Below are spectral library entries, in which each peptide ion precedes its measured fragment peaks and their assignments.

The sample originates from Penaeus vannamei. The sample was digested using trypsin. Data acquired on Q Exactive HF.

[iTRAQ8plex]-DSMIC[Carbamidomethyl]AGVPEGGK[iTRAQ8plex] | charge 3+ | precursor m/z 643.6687
1138.547|14(b8) 1110.553|11(a8) 1039.478|71(b7) 1008.408|10 982.467|15(b6) 911.423|15(b5) 846.467|13 820.411|12
791.451|100(y5) 759.430|10 751.389|50(b4) 712.392|31 706.353|14 694.397|29(y4) 639.300|17 638.304|54(b3)
620.296|13(b3-18) 611.336|13 610.308|10(a3) 589.323|13 580.345|10 565.354|63(y3) 508.340|16(y2) 507.264|11(b2)
504.707|15 494.271|11 490.705|18 456.206|10 451.312|58(y1) 420.234|32(b1) 410.708|17 396.228|96(y5^2)
387.270|13 323.217|23 312.194|12 305.207|35(intact tag) 303.189|14 289.097|21 232.075|9 227.102|32
223.200|13 221.194|62 219.193|39 205.190|14 203.183|66 201.183|39 199.108|35 175.119|45
163.111|16 160.088|12 159.103|24 157.097|12 156.076|12 149.117|11 147.110|38 145.099|18
143.101|11 141.093|39 139.086|15 136.076|43 133.043|29(immonium C(cam)) 129.102|12 110.071|42 102.055|12(immonium E)
Confidence: confident

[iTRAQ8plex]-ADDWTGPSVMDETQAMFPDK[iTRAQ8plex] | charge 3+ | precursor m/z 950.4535
1244.648|18 1233.605|17(b9) 1149.583|20 1148.588|13 1134.533|13(b8) 1131.573|17 1130.565|12 1108.529|14
1062.549|26 1061.549|23 963.484|26 962.478|26 954.935|13 941.506|17(y5) 919.457|14 893.426|31(b5)
875.414|12(b5-18) 837.449|13 810.462|33(y4) 792.374|21(b4) 747.388|19 676.363|12 664.405|18 663.391|100(y3)
608.297|21 606.298|20(b3) 531.780|14 498.232|22 491.271|17(b2) 451.312|73(y1) 433.265|21 427.184|21
377.183|14 376.242|17(b1) 371.192|28 305.207|26 284.160|20(internal-PSV) 276.135|23 258.109|19 253.079|32
249.123|17 246.155|13 245.076|12 243.134|14 230.113|18 223.201|14 221.194|39 221.128|19
219.193|16 215.139|12 213.087|12 205.190|14 203.183|40 201.182|18 201.124|12 185.092|12
175.120|16 159.091|12(immonium W) 147.110|29 141.093|31 136.076|25 132.102|18 110.071|27 101.071|20(immonium Q)
Confidence: confident